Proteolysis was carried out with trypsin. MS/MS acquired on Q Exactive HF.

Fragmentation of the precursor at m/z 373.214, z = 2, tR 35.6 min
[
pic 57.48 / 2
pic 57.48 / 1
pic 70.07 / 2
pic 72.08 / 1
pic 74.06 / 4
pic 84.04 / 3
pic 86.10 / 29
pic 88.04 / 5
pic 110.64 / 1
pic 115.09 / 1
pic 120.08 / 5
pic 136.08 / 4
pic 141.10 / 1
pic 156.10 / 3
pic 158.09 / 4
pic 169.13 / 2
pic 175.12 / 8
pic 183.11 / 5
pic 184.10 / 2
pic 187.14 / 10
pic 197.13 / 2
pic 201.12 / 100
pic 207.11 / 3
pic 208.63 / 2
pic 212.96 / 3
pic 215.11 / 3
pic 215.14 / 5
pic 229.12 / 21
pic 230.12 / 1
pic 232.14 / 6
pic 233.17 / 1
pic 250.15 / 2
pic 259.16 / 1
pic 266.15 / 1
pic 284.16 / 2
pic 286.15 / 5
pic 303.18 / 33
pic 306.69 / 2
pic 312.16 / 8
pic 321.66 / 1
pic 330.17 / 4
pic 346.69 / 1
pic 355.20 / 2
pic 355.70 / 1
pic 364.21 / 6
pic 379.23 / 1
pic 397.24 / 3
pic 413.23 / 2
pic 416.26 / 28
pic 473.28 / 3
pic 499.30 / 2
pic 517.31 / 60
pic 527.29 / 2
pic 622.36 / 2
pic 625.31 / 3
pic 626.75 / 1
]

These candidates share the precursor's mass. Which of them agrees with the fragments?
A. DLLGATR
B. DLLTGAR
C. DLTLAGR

Chosen: C (DLTLAGR).

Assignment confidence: high
Peak labels:
T immonium	74.06
L/I immonium	86.10
a1	88.04
y1-NH3	158.09
y1	175.12
internal-LT-CO	187.14
internal-LT-H2O	197.13
a2	201.12
y4++	208.63
y2-NH3	215.11
internal-LT	215.14
b2	229.12
y2	232.14
y5-H2O++	250.15
y5++	259.16
y3-NH3	286.15
y3	303.18
y6-H2O++	306.69
b3-H2O	312.16
b3	330.17
parent-H2O++	364.21
y4	416.26
y5-H2O	499.30
y5	517.31